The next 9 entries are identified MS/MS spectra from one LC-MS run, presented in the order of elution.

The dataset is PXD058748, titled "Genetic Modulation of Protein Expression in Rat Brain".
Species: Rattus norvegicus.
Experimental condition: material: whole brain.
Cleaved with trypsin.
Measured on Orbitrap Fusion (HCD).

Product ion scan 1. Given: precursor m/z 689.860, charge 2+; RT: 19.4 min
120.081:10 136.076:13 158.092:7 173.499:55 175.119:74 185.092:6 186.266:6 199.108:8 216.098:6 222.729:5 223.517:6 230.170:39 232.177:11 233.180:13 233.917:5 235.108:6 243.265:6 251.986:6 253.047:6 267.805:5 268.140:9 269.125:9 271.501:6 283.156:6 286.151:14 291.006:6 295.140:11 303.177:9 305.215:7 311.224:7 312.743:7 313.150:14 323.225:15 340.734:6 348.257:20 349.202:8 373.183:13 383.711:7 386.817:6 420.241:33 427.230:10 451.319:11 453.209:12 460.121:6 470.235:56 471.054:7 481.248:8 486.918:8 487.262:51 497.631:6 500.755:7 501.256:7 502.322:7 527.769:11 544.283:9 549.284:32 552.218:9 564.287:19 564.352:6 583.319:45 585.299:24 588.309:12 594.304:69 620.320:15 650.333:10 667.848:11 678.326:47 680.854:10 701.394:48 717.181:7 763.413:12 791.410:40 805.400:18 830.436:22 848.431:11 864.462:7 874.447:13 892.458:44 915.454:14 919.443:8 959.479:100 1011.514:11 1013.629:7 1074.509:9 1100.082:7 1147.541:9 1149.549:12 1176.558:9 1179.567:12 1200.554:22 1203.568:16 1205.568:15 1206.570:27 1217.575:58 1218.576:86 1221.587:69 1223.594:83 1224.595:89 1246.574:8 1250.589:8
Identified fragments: [(959.48, "y8+"), (175.12, "y1+"), (470.24, "y4-NH3+"), (487.26, "y4+"), (701.39, "y6+"), (678.33, "b3+"), (892.46, "b5+"), (791.41, "b4+"), (420.24, "b1+"), (549.28, "b2+"), (830.44, "y7+"), (286.15, "y2-NH3+"), (313.15, "internal PSQ"), (373.18, "y3-NH3+"), (874.45, "b5-H2O+"), (763.41, "a4+"), (588.31, "y5+"), (295.14, "internal PSQ-H2O"), (680.85, "precursor-H2O++"), (650.33, "a3+"), (303.18, "y2+"), (864.46, "a5+"), (305.22, "tag ion"), (158.09, "y1-NH3+")]
Matches:
1. [TMTpro]-DEELTPSQR: 99%
Elemental formula: C51[13C]7H96N14[15N]2O22; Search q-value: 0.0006; Observed mass: 1377.705 Da; Order not fixed by the main ion series: P6-S7

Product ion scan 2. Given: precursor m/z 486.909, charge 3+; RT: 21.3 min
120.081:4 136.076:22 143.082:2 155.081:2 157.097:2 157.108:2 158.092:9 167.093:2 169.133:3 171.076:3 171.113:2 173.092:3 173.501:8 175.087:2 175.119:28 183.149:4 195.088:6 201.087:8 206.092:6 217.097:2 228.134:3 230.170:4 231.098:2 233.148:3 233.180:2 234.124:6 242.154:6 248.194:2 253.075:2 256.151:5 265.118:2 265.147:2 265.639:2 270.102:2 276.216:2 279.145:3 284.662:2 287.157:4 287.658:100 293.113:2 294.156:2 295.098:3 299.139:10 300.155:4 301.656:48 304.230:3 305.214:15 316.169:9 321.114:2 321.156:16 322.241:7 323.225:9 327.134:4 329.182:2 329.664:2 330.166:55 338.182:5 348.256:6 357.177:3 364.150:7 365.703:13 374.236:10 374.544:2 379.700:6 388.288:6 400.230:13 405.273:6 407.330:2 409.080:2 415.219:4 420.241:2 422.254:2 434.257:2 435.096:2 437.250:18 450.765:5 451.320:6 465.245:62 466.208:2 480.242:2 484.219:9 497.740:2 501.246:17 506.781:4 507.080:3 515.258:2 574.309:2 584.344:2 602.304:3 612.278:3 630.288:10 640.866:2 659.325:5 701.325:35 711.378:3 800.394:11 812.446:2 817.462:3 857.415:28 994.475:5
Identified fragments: [(465.25, "b1+"), (330.17, "b3++"), (301.66, "b2++"), (701.33, "y5+"), (857.42, "y7+"), (175.12, "y1+"), (136.08, "imm. Y"), (437.25, "a1+"), (501.25, "y3+"), (321.16, "y2-NH3+"), (305.21, "tag ion"), (800.39, "y6+"), (299.14, "internal YY-CO"), (630.29, "y4+"), (484.22, "y3-NH3+"), (158.09, "y1-NH3+"), (201.09, "internal AE"), (364.15, "internal AEY"), (195.09, "internal HG"), (379.70, "b4++"), (994.48, "y8+"), (659.33, "b3+"), (338.18, "y2+"), (415.22, "b5++"), (327.13, "internal YY"), (300.16, "internal VAE"), (228.13, "internal GVA"), (602.30, "b2+"), (173.09, "internal AE-CO"), (357.18, "internal GVAE"), (612.28, "y4-H2O+"), (497.74, "y8++"), (574.31, "a2+"), (167.09, "internal HG-CO"), (265.12, "internal EY-CO"), (293.11, "internal EY"), (157.10, "internal GV"), (171.11, "internal VA"), (294.16, "internal HGV"), (157.11, "y1-H2O+")]
Matches:
1. [TMTpro]-C[Carbamidomethyl]HGVAEYYR: 99%
Elemental formula: C58[13C]7H96N16[15N]2O18S; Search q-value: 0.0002; Observed mass: 1457.705 Da; Order not fixed by the main ion series: none

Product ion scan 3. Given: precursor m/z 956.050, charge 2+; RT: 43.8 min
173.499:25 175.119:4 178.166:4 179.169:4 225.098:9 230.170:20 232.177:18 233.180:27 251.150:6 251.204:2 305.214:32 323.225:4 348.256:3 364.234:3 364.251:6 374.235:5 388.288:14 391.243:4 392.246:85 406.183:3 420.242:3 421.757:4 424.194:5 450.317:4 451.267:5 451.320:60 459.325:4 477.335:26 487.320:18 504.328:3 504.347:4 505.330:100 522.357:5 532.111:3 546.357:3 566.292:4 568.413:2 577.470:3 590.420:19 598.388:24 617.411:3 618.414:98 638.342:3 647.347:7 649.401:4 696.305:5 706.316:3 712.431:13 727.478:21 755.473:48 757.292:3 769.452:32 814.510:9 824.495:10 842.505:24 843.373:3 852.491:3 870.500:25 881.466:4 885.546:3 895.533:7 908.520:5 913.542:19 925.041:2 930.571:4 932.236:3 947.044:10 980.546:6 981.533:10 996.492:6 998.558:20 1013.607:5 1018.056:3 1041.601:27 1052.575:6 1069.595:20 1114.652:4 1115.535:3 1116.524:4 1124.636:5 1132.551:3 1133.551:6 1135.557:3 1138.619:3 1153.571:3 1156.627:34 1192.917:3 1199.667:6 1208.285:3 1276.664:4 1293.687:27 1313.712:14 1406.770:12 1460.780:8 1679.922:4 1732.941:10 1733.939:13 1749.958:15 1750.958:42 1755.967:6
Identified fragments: [(505.33, "b2+"), (618.41, "b3+"), (392.25, "b1+"), (451.32, "y1+"), (755.47, "b4+"), (1156.63, "y8+"), (769.45, "y4+"), (305.21, "tag ion"), (1041.60, "b7+"), (1293.69, "y9+"), (477.34, "a2+"), (870.50, "y5+"), (842.51, "b5+"), (598.39, "y2+"), (727.48, "a4+"), (1069.60, "y7+"), (998.56, "y6+"), (590.42, "a3+"), (913.54, "b6+"), (487.32, "b2-H2O+"), (1313.71, "b10+"), (712.43, "y3+"), (1406.77, "y10+"), (824.50, "b5-H2O+"), (947.04, "precursor-H2O++"), (981.53, "y6-NH3+"), (814.51, "a5+"), (225.10, "internal HS"), (1460.78, "b11+"), (895.53, "b6-H2O+"), (647.35, "y9++"), (364.25, "a1+"), (251.15, "internal IH"), (1199.67, "b9+"), (1052.58, "y7-NH3+"), (980.55, "y6-H2O+"), (1124.64, "b8-H2O+"), (1013.61, "a7+"), (451.27, "internal IIHS"), (424.19, "internal HSAQ"), (1276.66, "y9-NH3+"), (885.55, "a6+"), (1138.62, "y8-H2O+"), (638.34, "y9-H2O++"), (852.49, "y5-H2O+"), (364.23, "internal IIH")]
Matches:
1. [TMTpro]-SIIHSAQTGNFK[TMTpro]: 99%
Elemental formula: C73[13C]14H141N19[15N]4O24; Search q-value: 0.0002; Observed mass: 1910.085 Da; Order not fixed by the main ion series: none

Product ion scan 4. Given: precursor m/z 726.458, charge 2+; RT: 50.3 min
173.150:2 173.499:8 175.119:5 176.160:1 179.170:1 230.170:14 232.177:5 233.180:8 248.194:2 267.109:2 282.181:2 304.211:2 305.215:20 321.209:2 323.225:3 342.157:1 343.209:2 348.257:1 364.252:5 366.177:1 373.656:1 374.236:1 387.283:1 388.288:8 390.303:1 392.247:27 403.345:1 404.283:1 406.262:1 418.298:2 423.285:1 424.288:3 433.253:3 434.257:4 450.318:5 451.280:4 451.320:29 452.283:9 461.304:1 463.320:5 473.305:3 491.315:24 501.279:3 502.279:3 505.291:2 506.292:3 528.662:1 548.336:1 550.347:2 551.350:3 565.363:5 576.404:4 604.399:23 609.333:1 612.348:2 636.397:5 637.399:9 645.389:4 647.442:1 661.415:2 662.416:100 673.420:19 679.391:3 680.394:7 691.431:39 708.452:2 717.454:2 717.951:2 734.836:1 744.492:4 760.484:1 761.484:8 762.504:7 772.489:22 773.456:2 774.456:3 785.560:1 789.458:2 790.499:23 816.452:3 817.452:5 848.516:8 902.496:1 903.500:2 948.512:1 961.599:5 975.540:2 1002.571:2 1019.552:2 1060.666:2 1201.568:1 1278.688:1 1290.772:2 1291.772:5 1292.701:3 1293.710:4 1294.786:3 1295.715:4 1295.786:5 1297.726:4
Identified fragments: [(662.42, "y3+"), (691.43, "b4+"), (451.32, "y1+"), (392.25, "b1+"), (491.32, "b2+"), (790.50, "b5+"), (604.40, "b3+"), (772.49, "b5-H2O+"), (305.22, "tag ion"), (673.42, "b4-H2O+"), (848.52, "y5+"), (761.48, "y4+"), (762.50, "a5+"), (463.32, "a2+"), (961.60, "y6+"), (364.25, "a1+"), (565.36, "y2+"), (576.40, "a3+"), (645.39, "y3-NH3+"), (473.31, "b2-H2O+"), (717.95, "precursor-NH3++"), (1060.67, "y7+"), (717.45, "precursor-H2O++"), (548.34, "y2-NH3+")]
Matches:
1. [TMTpro]-SVLSVPNK[TMTpro]: 99%
Elemental formula: C53[13C]14H116N12[15N]4O18; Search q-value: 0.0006; Observed mass: 1450.901 Da; Order not fixed by the main ion series: none

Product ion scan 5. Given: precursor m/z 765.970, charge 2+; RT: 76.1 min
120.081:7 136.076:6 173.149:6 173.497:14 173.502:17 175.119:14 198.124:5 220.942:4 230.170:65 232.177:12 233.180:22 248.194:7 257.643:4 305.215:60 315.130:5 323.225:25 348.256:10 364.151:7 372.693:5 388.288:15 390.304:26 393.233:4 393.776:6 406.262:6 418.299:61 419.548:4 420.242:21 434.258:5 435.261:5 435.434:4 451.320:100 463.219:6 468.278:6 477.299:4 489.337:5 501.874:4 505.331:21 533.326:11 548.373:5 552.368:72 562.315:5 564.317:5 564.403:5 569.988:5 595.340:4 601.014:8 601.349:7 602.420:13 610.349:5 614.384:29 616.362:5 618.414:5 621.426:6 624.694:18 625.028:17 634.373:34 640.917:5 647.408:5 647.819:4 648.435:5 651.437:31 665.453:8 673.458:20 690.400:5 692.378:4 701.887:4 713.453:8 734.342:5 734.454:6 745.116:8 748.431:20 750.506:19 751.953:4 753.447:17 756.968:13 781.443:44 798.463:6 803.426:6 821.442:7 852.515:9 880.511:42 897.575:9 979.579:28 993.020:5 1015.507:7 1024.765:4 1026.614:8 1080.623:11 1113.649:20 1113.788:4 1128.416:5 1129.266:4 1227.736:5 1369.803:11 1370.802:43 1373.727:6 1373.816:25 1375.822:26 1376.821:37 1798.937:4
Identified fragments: [(451.32, "y1+"), (552.37, "y2+"), (418.30, "b1+"), (305.22, "tag ion"), (781.44, "b4+"), (880.51, "b5+"), (634.37, "b3+"), (651.44, "y3+"), (979.58, "b6+"), (390.30, "a1+"), (505.33, "b2+"), (1113.65, "y7+"), (750.51, "y4+"), (753.45, "a4+"), (756.97, "precursor-H2O++"), (1080.62, "b7+"), (852.52, "a5+"), (897.58, "y5+"), (1026.61, "y6+"), (364.15, "internal SEF"), (120.08, "imm. F"), (463.22, "internal SEFV"), (616.36, "b3-H2O+")]
Matches:
1. [TMTpro]-LSEFVVTK[TMTpro]: 99%
Elemental formula: C59[13C]14H121N11[15N]4O19; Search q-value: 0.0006; Observed mass: 1529.925 Da; Order not fixed by the main ion series: none

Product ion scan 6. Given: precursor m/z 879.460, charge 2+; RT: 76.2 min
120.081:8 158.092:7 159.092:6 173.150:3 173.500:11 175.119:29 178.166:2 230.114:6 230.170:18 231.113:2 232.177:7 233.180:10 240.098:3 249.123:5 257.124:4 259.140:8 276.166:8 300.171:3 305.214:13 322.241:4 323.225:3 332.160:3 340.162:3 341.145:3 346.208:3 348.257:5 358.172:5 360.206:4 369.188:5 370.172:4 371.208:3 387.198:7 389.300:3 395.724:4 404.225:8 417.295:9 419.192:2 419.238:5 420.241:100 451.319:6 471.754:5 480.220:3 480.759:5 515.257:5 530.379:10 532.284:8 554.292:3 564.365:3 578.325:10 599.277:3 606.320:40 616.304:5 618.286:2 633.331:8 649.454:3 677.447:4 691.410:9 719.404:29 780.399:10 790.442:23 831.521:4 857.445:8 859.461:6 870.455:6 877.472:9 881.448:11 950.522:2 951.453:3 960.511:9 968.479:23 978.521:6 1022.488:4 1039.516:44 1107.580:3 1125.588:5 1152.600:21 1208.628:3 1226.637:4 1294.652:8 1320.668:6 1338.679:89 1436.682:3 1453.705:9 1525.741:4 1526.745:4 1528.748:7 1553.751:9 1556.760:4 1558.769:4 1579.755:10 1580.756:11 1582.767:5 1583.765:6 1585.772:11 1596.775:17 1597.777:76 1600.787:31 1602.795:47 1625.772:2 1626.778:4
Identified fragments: [(420.24, "b1+"), (1338.68, "y11+"), (1039.52, "y9+"), (606.32, "b2+"), (175.12, "y1+"), (719.40, "b3+"), (790.44, "b4+"), (968.48, "y8+"), (1152.60, "y10+"), (305.21, "tag ion"), (881.45, "y7+"), (780.40, "y6+"), (578.33, "a2+"), (691.41, "a3+"), (960.51, "b6-H2O+"), (877.47, "b5+"), (532.28, "y4+"), (120.08, "imm. F"), (259.14, "y2-NH3+"), (276.17, "y2+"), (633.33, "y5+"), (404.23, "y3+"), (387.20, "y3-NH3+"), (158.09, "y1-NH3+"), (978.52, "b6+"), (859.46, "b5-H2O+"), (159.09, "imm. W"), (230.11, "internal TQ"), (870.46, "precursor-H2O++"), (1320.67, "y11-H2O+"), (358.17, "internal TQQ"), (249.12, "internal TF"), (515.26, "y4-NH3+"), (1125.59, "b7+"), (616.30, "y5-NH3+"), (257.12, "internal QQ"), (1226.64, "b8+"), (1022.49, "y9-NH3+"), (300.17, "internal WL"), (371.21, "internal WLA"), (1107.58, "b7-H2O+"), (1208.63, "b8-H2O+"), (951.45, "y8-NH3+"), (340.16, "internal TQQ-H2O"), (950.52, "a6+"), (231.11, "internal TF-H2O")]
Matches:
1. [TMTpro]-DWLASTFTQQTR: 99%
Elemental formula: C72[13C]7H121N19[15N]2O24; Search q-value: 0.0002; Observed mass: 1756.905 Da; Order not fixed by the main ion series: none

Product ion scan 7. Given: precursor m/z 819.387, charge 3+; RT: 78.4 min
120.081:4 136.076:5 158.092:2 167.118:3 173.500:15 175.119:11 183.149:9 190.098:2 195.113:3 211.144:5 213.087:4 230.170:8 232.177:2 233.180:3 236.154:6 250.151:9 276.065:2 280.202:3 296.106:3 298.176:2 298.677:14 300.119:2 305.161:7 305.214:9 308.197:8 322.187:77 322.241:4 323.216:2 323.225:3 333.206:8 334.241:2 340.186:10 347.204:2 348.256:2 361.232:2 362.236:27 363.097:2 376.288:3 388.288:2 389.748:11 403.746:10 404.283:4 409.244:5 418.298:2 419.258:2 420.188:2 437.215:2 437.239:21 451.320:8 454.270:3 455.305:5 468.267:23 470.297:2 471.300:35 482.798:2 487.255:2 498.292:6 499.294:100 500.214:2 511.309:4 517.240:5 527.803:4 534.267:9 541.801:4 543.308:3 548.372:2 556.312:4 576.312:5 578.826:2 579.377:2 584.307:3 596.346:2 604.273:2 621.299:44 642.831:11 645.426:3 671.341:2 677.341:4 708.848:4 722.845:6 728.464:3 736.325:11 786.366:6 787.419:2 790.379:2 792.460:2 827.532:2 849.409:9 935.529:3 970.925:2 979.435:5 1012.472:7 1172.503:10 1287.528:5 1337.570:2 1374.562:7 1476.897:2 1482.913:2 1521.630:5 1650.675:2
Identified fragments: [(499.29, "b2+"), (322.19, "y2+"), (621.30, "y5+"), (471.30, "a2+"), (362.24, "b1+"), (468.27, "b6++"), (437.24, "internal PPLE"), (298.68, "b3++"), (642.83, "b9++"), (175.12, "y1+"), (736.33, "y6+"), (1172.50, "y9+"), (340.19, "internal PLE"), (403.75, "b5++"), (250.15, "b2++"), (305.21, "tag ion"), (183.15, "internal PL-CO"), (849.41, "y7+"), (534.27, "y4+"), (308.20, "internal PPL"), (1374.56, "y11+"), (1012.47, "y8+"), (305.16, "y2-NH3+"), (722.85, "b10++"), (136.08, "imm. Y"), (1521.63, "y12+"), (517.24, "y4-NH3+"), (211.14, "internal PL"), (979.44, "y16++"), (1287.53, "y10+"), (576.31, "b8-H2O++"), (213.09, "internal PD"), (120.08, "imm. F"), (541.80, "b7++"), (167.12, "internal PP-CO"), (584.31, "internal PPLEF"), (935.53, "b6+"), (195.11, "internal PP"), (276.07, "internal DC[Carbamidomethyl]"), (420.19, "y3-NH3+"), (596.35, "b3+"), (487.26, "internal PLEF"), (300.12, "internal DSP"), (158.09, "y1-NH3+"), (334.24, "a1+"), (363.10, "internal SDC[Carbamidomethyl]"), (1650.68, "y13+"), (671.34, "internal PPLEFS"), (347.20, "b4++"), (437.22, "y3+"), (970.93, "y16-NH3++"), (604.27, "y5-NH3+")]
Matches:
1. [TMTpro]-GHPPLEFSDC[Carbamidomethyl]YLDSPDFR: 99%
Elemental formula: C104[13C]7H159N25[15N]2O34S; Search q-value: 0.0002; Observed mass: 2455.139 Da; Order not fixed by the main ion series: none

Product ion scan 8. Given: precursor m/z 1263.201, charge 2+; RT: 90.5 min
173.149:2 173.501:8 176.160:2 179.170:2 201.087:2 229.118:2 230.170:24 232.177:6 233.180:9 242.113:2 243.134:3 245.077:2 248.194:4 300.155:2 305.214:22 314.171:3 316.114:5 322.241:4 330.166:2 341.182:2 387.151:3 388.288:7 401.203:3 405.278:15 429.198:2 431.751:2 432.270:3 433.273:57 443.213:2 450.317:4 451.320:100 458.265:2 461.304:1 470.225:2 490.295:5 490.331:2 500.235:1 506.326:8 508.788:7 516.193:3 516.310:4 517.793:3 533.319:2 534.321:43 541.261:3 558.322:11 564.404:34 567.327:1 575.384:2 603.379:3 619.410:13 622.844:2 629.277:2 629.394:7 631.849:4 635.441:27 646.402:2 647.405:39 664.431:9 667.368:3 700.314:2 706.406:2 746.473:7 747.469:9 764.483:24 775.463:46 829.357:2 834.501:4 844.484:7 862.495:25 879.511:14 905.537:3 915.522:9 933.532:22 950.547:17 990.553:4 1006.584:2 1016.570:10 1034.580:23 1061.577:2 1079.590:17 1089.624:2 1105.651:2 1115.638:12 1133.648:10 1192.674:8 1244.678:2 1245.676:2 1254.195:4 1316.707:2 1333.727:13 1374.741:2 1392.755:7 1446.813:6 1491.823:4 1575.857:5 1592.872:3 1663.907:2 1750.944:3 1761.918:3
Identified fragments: [(451.32, "y1+"), (433.27, "b1+"), (775.46, "b4+"), (534.32, "b2+"), (647.41, "b3+"), (564.40, "y2+"), (635.44, "y3+"), (862.50, "b5+"), (764.48, "y4+"), (1034.58, "b7+"), (305.21, "tag ion"), (933.53, "b6+"), (1079.59, "y7+"), (950.55, "y6+"), (405.28, "a1+"), (879.51, "y5+"), (1333.73, "b10+"), (619.41, "a3+"), (1115.64, "b8-H2O+"), (1016.57, "b7-H2O+"), (1133.65, "b8+"), (915.52, "b6-H2O+"), (747.47, "a4+"), (506.33, "a2+"), (1192.67, "y8+"), (629.39, "b3-H2O+"), (844.48, "b5-H2O+"), (746.47, "y4-H2O+"), (1392.76, "y10+"), (1446.81, "b11+"), (316.11, "internal EAD"), (1575.86, "b12+"), (516.31, "b2-H2O+"), (1491.82, "y11+"), (834.50, "a5+"), (1254.20, "precursor-H2O++"), (905.54, "a6+"), (401.20, "internal ATVE"), (1750.94, "y14+"), (1592.87, "y12+"), (1761.92, "b14+"), (314.17, "internal EAI"), (387.15, "internal ADEA"), (243.13, "internal IE"), (300.16, "internal VEA"), (1245.68, "b9-H2O+ M+1"), (1105.65, "a8+"), (1374.74, "y10-H2O+"), (1061.58, "y7-H2O+"), (330.17, "internal TVE"), (1244.68, "b9-H2O+"), (1316.71, "b10-NH3+"), (201.09, "internal EA"), (1006.58, "a7+"), (1663.91, "y13+"), (443.21, "internal EAIE"), (245.08, "internal DE"), (429.20, "internal IEAD"), (229.12, "internal VE")]
Matches:
1. [TMTpro]-QTLQSATVEAIEADEAIK[TMTpro]: 99%
Elemental formula: C97[13C]14H187N23[15N]4O38; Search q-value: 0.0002; Observed mass: 2524.387 Da; Order not fixed by the main ion series: E9-A10

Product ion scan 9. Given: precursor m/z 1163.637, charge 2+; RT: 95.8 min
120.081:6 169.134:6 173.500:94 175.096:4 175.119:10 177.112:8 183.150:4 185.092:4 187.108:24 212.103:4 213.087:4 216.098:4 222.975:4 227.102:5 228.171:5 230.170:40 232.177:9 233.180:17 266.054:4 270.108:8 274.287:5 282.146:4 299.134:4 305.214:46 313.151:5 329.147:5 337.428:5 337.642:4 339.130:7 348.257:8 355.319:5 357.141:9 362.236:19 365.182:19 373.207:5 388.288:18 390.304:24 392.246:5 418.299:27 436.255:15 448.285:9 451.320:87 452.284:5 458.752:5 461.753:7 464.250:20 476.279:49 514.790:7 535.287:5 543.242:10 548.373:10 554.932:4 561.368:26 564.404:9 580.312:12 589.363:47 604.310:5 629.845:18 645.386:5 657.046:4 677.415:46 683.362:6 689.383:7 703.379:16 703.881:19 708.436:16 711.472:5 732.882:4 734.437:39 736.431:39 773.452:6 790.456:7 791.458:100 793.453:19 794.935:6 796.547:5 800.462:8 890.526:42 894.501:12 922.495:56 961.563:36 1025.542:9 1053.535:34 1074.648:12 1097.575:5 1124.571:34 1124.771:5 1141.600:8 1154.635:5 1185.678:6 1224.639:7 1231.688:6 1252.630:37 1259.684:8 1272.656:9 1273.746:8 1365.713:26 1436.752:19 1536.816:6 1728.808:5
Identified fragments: [(791.46, "y5+"), (451.32, "y1+"), (922.50, "b6+"), (476.28, "b2+"), (589.36, "b3+"), (305.21, "tag ion"), (677.42, "y3+"), (890.53, "y6+"), (736.43, "b4+"), (734.44, "y4+"), (1252.63, "b9+"), (961.56, "y7+"), (1124.57, "b8+"), (1053.54, "b7+"), (1365.71, "b10+"), (561.37, "a3+"), (1436.75, "b11+"), (793.45, "b5+"), (362.24, "b1+"), (708.44, "a4+"), (894.50, "a6+"), (1074.65, "y8+"), (448.29, "a2+"), (1025.54, "a7+"), (1273.75, "y10+"), (1224.64, "a9+"), (120.08, "imm. F"), (773.45, "y5-H2O+"), (1185.68, "y9-NH3+"), (1154.64, "precursor-H2O++"), (227.10, "internal PE"), (212.10, "internal GGP")]
Matches:
1. [TMTpro]-GNLFGEMAQLAVGGPEK[TMTpro]: 99%
Elemental formula: C91[13C]14H170N22[15N]4O30S; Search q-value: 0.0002; Observed mass: 2325.259 Da; Order not fixed by the main ion series: P15-E16